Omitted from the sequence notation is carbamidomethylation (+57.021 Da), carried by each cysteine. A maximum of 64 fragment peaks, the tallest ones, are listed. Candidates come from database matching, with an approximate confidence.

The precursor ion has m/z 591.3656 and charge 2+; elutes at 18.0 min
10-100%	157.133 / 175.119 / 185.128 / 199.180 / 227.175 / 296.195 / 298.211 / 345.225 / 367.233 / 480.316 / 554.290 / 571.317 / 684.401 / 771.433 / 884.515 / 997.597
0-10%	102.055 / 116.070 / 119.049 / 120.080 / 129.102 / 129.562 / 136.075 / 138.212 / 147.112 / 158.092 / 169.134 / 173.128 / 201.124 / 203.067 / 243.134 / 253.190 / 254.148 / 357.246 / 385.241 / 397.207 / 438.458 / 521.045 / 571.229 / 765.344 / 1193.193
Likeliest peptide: ALIISIPEGLR
Certainty: 99%
Calculated monoisotopic mass: 1180.7180 Da | Mass error: -1.1 ppm | Share of listed intensity explained: 84% | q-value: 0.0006 | Protein: Leucine aminopeptidase (lkhA, P52922) | Location: 82-92 | Protein's organism: Dictyostelium discoideum | Precursor neutral mass: 1180.717 Da | Order not fixed by the main ion series: A1-L2, P7-E8, G9-L10
What each peak is: 175.119 y1, 345.225 y3, 571.317 y5, 684.401 y6, 771.433 y7, 884.515 y8, 997.597 y9, 185.128 b2, 298.211 b3, 158.092 y1-NH3, 554.290 y5-NH3, 480.316 b5-H2O, 157.133 a2, 173.128 int(IS-CO), 199.180 int(LI-CO), 201.124 int(IS), 227.175 int(LI), 397.207 int(IPEG), 102.055 imm. E

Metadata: The study's record names Dictyostelium discoideum and Salmonella enterica subsp. enterica serovar Typhimurium str. 14028S. The study asks how the Salmonella Typhimurium effectors SopB and SifA remodel the Salmonella-containing vacuole in the amoeba Dictyostelium discoideum. Fractions enriched in the vacuoles were isolated from amoebae infected with wild-type, sopB or sifA bacteria and analysed by gel-fractionated shotgun proteomics. The sample: fraction: gel slice 4. Proteolysis: trypsin. Mass spectrometer Q Exactive, fragmentation HCD.